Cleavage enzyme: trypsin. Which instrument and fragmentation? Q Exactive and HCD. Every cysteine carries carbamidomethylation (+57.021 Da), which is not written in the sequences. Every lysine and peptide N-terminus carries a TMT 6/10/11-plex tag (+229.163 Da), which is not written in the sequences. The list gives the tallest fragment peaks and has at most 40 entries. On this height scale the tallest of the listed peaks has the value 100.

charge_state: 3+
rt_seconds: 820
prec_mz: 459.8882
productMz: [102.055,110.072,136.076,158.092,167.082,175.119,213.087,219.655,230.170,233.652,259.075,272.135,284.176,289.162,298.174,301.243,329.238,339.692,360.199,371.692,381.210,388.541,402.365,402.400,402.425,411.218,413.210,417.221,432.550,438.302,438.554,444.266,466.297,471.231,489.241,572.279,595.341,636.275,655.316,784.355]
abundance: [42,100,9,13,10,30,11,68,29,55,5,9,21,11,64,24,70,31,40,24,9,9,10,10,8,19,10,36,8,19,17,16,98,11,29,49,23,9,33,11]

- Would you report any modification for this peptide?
  Yes, the peptide is modified: oxidation on M4 and oxidation on M5.

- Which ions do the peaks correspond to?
  175.119 -> y1 +R, 289.162 -> y2 +N, 360.199 -> y3 +A, 489.241 -> y4 +E, 636.275 -> y5 +M[+15.9949], 329.238 -> b1 +V, 466.297 -> b2 +H, 233.652 -> b2^2, 595.341 -> b3 +E, 298.174 -> b3^2, 371.692 -> b4^2 +M[+15.9949], 158.092 -> y1-NH3, 272.135 -> y2-NH3, 471.231 -> y4-H2O, 572.279 -> y5-CH4SO, 301.243 -> a1, 438.302 -> a2, 438.554 -> precursor-CH4SO^3, 102.055 -> imm. E, 110.072 -> imm. H, 230.170 -> intact tag

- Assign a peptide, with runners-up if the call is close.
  {"VHEM[+15.9949]M[+15.9949]EANR": "99%"}